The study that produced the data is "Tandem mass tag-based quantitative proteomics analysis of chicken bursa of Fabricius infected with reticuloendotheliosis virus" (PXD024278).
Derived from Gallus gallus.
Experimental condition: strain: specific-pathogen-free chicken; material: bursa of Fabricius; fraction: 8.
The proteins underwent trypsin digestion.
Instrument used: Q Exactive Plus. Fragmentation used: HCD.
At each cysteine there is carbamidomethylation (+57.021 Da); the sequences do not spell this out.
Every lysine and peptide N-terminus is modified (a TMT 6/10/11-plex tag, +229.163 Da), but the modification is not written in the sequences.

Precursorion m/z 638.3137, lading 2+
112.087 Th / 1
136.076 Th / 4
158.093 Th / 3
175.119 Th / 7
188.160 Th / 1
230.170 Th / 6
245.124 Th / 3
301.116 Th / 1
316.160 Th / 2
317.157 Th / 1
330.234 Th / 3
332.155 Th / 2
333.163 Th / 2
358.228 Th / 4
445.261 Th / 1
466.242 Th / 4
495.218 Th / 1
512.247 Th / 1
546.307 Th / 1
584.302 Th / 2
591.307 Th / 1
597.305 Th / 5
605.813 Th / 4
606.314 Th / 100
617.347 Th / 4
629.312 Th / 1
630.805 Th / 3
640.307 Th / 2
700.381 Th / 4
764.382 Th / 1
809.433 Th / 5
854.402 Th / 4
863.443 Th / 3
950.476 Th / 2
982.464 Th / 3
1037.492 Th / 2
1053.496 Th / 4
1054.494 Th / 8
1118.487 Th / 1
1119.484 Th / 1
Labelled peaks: y1 = 175.119 | y4 = 512.247 | b1 = 358.228 | b2 = 445.261 | b3 = 546.307 | b4 = 617.347 | b5 = 764.382 | y1-NH3 = 158.093 | y2-NH3 = 245.124 | y3-NH3 = 332.155 | y4-NH3 = 495.218 | y8-CH4SO = 854.402 | b5-CH4SO = 700.381 | b6-CH4SO = 863.443 | b7-CH4SO = 950.476 | a1 = 330.234 | parent-CH4SO++ = 606.314 | parent-H2O++ = 629.312 | imm. R-NH3 = 112.087 | imm. Y = 136.076 | whole tag = 230.170
Putative peptide: QSTAM(+15.99)YSSR
Chance of being right: 99%
Other candidates: nothing close
Mods: oxidation on M5
Formula: C49[13C]4H87N14[15N]O19S
Precursor mass error: +0.0 ppm
Cleavages seen: 6 of 8
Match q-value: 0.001
Taxon: Gallus gallus
Order not fixed by the main ion series: Y6-S8